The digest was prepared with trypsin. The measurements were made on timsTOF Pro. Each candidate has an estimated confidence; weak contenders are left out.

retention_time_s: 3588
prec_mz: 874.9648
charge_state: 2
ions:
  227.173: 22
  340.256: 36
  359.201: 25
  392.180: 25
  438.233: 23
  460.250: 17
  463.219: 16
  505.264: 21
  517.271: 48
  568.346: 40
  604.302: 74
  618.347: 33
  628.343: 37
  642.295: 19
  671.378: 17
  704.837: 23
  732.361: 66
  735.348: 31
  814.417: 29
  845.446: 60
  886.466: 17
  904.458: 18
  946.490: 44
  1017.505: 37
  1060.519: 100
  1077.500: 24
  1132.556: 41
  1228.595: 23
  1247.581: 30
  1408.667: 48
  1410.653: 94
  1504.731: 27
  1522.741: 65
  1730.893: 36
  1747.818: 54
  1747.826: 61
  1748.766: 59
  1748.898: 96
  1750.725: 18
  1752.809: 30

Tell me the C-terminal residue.
Arginine, written R.

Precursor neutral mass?
Taking the proton mass 1.00728 off the m/z and then multiplying by 2 gives 1747.915 Da.

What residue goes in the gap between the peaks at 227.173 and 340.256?
gap=113.083; residue=leucine or isoleucine (L/I); residue mass=113.084

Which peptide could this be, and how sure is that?
LLIYDANTLQSGTPSR (almost certain, 98%)

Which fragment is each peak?
1060.519 is y10, 1748.898 is parent, 604.302 is y6, 732.361 is y7, 1522.741 is y14, 845.446 is y8, 517.271 is y5, 946.490 is y9, 340.256 is b3, 618.347 is b5, 1504.731 is y14-H2O, 359.201 is y3, 392.180 is IYD internal, 1228.595 is y12-H2O, 227.173 is b2, 505.264 is LIYD internal, 460.250 is y4, 671.378 is b6-H2O, 886.466 is b8-H2O, 463.219 is IYDA internal

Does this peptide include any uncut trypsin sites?
No site was missed.

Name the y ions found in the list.
y3, y4, y5, y6, y7, y8, y9, y10 and y14.

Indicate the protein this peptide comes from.
Ig-like domain-containing protein (A0A8C1GUI6, Cyprinus carpio), residues 86 to 101; it is shared, with other genes numbering 3.